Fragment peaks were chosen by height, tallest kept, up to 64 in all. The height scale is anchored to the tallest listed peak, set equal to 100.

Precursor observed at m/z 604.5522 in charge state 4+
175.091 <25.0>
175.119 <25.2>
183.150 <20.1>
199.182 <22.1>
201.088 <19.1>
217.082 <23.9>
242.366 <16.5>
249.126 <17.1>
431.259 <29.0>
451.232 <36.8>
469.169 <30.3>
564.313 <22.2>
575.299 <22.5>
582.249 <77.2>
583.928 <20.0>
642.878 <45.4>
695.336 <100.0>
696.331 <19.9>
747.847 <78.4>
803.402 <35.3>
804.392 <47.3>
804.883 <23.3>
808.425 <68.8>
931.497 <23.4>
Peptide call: DSHELLLLSEESMKDAWGQVK (probable, 90%)
Modifications: none | Formula: C105H167N27O36S | Theoretical neutral mass: 2414.1788 Da | Error: +0.4 ppm | Explained intensity: 63% | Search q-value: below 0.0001 | Organism: Mus musculus | Order taken from the database: D1-E4, S9-E11, S12-M13, D15-W17, G18-K21
Peak labels:
- y4, 431.259
- y7, 803.402
- y8, 931.497
- y10^2, 575.299
- y13^2, 747.847
- y14^2, 804.392
- b4, 469.169
- b5, 582.249
- b6, 695.336
- b7, 808.425
- int(SE), 217.082

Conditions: Sample organism: Mus musculus. enzyme=trypsin. Instrument = Orbitrap Exploris 480; fragmentation = HCD.